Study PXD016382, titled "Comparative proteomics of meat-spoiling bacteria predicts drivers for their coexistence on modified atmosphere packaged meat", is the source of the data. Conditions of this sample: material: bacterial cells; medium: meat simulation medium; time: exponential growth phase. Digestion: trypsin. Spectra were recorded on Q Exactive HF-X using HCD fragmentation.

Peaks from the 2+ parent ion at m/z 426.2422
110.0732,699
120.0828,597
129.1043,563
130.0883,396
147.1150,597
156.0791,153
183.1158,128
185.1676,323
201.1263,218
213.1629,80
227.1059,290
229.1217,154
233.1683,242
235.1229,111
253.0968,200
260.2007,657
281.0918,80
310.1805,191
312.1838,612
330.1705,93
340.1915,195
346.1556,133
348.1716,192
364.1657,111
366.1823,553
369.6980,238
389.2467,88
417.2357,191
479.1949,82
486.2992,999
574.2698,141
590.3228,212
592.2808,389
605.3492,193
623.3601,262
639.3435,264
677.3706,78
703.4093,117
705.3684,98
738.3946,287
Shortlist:
1. LDHPEIK (99%)
Elemental formula: C38H62N10O12
Theoretical neutral mass: 850.4549 Da
Precursor mass error: +17.6 ppm
Bond coverage: 6 of 6
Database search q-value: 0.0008
Peptide ends: one end was not made by the enzyme
Order taken from the database: none
Ion assignments:
- 110.0732: immonium H
- 129.1043: y(1)-H2O
- 130.0883: y(1)-NH3
- 147.1150: y(1)
- 201.1263: a(2)
- 227.1059: int. PE
- 229.1217: b(2)
- 235.1229: int. HP
- 253.0968: int. DH
- 260.2007: y(2)
- 312.1838: y(5) 2+
- 340.1915: int. PEI
- 346.1556: int. HPE-H2O
- 348.1716: b(3)-H2O
- 364.1657: int. HPE
- 366.1823: b(3)
- 369.6980: y(6) 2+
- 389.2467: y(3)
- 417.2357: prec-H2O 2+
- 479.1949: int. DHPE
- 486.2992: y(4)
- 574.2698: b(5)-H2O
- 592.2808: b(5)
- 605.3492: y(5)-H2O
- 623.3601: y(5)
- 677.3706: a(6)
- 705.3684: b(6)
- 738.3946: y(6)